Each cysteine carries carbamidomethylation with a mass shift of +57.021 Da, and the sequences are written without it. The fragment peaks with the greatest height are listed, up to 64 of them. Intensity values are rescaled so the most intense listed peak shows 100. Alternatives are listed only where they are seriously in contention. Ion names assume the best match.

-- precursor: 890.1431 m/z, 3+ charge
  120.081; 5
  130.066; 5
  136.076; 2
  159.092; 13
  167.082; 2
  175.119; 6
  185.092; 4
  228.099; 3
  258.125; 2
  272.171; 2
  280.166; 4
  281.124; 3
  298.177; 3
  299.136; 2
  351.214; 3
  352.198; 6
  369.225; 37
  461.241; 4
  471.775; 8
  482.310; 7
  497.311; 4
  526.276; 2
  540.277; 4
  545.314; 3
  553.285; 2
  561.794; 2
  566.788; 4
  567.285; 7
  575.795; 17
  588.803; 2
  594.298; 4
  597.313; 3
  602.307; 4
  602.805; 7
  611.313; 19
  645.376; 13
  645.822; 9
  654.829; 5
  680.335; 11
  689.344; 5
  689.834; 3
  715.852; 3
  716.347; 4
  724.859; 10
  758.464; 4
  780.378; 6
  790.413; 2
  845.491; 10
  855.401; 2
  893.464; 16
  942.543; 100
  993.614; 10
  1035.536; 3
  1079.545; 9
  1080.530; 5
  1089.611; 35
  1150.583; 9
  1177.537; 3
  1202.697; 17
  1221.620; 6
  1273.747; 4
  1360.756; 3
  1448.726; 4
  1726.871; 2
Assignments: 120.081 [imm. F] | 136.076 [imm. Y] | 159.092 [imm. W] | 167.082 [int(PS-18)] | 175.119 [y1] | 185.092 [int(PS)] | 258.125 [int(WA)] | 272.171 [y2] | 280.166 [int(PSI-18)] | 298.177 [int(PSI)] | 351.214 [y3-18] | 352.198 [y3-17] | 369.225 [y3] | 461.241 [int(PSIY)] | 471.775 [y8^2] | 482.310 [y4] | 540.277 [b8^2] | 545.314 [y9^2] | 566.788 [b9-18^2] | 567.285 [b9-17^2] | 575.795 [b9^2] | 594.298 [b5] | 602.307 [b10-18^2] | 602.805 [b10-17^2] | 611.313 [b10^2] | 645.376 [y5] | 645.822 [b11-18^2] | 654.829 [b11^2] | 689.344 [b12-18^2] | 689.834 [b12-17^2] | 724.859 [b13-18^2] | 758.464 [y6] | 780.378 [b6] | 790.413 [b14^2] | 845.491 [y7] | 893.464 [b7] | 942.543 [y8] | 1079.545 [b8] | 1089.611 [y9] | 1150.583 [b9] | 1202.697 [y10] | 1221.620 [b10] | 1360.756 [y12] | 1726.871 [b15]
Leading candidate: NTQLHWLWAASSALFPSIYLPPR
Certainty: 99%
Next best: none close
Formula: C128H186N32O31 | Calculated mass: 2667.3962 Da | Mass error: +4.2 ppm | Source protein: Hyaluronidase-3 (HYAL3, O43820) | Location: 228-250 | Taxon: Homo sapiens | Precursor neutral mass: 2667.407 Da | Order not shown by the fragments: N1-H5, S12-A13

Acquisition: The sample derives from Homo sapiens. Digestion: trypsin. Fragmentation: HCD.